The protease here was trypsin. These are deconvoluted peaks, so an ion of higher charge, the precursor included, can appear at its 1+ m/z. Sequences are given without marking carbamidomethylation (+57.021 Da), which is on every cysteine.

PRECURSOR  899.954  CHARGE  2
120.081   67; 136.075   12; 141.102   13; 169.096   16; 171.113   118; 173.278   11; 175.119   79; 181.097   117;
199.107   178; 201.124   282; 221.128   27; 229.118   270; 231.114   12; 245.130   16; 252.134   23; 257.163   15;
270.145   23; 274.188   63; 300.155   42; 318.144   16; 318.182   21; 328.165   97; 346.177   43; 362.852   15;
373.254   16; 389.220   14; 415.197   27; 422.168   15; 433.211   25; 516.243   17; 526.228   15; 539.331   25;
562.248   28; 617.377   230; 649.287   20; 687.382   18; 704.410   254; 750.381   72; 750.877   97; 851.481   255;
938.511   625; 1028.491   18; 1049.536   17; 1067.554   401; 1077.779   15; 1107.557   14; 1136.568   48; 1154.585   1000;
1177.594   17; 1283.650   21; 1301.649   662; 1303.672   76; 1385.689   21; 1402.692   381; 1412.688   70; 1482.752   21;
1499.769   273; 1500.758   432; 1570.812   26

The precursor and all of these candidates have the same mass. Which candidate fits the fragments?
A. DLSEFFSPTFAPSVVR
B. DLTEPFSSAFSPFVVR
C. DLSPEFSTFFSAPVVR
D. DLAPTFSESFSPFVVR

DLAPTFSESFSPFVVR, candidate D. Matched b and y ions: 5 for A, 8 for B, 5 for C and 15 for D.

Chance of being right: 0.99
Ion assignments: y10 at 1154.585, y11 at 1301.649, y8 at 938.511, y9 at 1067.554, y12 at 1402.692, a2 at 201.124, y13 at 1499.769, b2 at 229.118, y7 at 851.481, y6 at 704.410, y5 at 617.377, internal-PT at 199.107, internal-PT-CO at 171.113, internal-PT-H2O at 181.097, internal-PTF-H2O at 328.165, y13++ isotope at 750.877, y1 at 175.119, y13++ at 750.381, immonium F at 120.081, y2 at 274.188, y10-H2O at 1136.568, internal-PTF at 346.177, b3 at 300.155, internal-PTFSE at 562.248, internal-PTFS at 433.211, internal-APT at 270.145, internal-APT-H2O at 252.134, y11-H2O at 1283.650, y12-NH3 at 1385.689, internal-PTFSES at 649.287, y6-NH3 at 687.382, y9-H2O at 1049.536, y3 at 373.254, internal-AP at 169.096, internal-PF at 245.130, y2-NH3 at 257.163, internal-AP-CO at 141.102